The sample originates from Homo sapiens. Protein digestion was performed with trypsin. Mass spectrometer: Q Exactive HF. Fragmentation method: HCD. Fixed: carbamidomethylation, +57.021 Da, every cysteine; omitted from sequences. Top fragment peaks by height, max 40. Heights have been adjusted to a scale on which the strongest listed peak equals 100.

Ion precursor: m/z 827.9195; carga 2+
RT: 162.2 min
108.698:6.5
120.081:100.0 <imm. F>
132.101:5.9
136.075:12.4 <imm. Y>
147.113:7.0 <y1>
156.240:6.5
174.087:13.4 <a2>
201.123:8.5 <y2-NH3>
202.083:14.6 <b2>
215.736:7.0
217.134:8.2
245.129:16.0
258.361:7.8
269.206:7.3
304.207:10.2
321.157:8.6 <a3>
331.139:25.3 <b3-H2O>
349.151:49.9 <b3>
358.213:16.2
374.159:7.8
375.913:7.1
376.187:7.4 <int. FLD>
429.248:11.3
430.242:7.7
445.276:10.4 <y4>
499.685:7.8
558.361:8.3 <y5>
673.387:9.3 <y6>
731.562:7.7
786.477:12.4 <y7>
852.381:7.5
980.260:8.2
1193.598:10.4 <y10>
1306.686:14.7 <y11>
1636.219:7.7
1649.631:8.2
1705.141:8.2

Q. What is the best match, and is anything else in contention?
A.
1. NSFLDEYLDLNIAK | confident, 99%